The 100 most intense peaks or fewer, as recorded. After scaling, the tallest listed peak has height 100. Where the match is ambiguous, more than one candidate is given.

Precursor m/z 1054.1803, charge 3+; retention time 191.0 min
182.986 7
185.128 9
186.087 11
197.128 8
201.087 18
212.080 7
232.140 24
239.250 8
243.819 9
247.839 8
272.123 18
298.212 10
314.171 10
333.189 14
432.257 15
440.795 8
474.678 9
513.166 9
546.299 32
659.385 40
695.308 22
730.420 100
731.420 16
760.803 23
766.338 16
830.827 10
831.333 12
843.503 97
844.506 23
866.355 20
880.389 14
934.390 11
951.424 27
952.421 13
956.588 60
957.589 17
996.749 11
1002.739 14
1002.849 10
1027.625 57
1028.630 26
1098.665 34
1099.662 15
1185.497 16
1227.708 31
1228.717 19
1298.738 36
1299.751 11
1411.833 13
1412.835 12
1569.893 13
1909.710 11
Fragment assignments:
185.128: internal-AL
186.087: internal-AN
201.087: internal-AE
232.140: y2
272.123: internal-AEA
298.212: internal-ALI
314.171: internal-LAE
333.189: y3
432.257: y4
513.166: internal-SM[Oxidation]YD
546.299: y5
659.385: y6
695.308: b6
730.420: y7
731.420: y7 isotope
766.338: b7
843.503: y8
844.506: y8 isotope
880.389: b8
934.390: b9-NH3
951.424: b9
952.421: b9 isotope
956.588: y9
957.589: y9 isotope
1027.625: y10
1028.630: y10 isotope
1098.665: y11
1099.662: y11 isotope
1185.497: b11
1227.708: y12
1228.717: y12 isotope
1298.738: y13
1299.751: y13 isotope
1411.833: y14
1412.835: y14 isotope
1569.893: y16
First choice: LYGM[Oxidation]DVANASM[Oxidation]YDGASALAEAALIALNVTGR (near certain)
Mods: oxidation on M4 and oxidation on M11; Theoretical neutral mass: 3159.5217 Da; Share of listed intensity explained: 84%; Taxon: Chlorobaculum tepidum; Precursor neutral mass: 3159.519 Da; Residues whose order the peaks leave open: L1-V6, S10-M11, Y12-A15, S16-A17, G30-R31

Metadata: The sample analysed here came from Chlorobaculum tepidum TLS. Recorded for this sample: material: whole cell lysate; time: 40 hours post incubation. The enzyme used for digestion was trypsin. MS2 fragmentation method: HCD.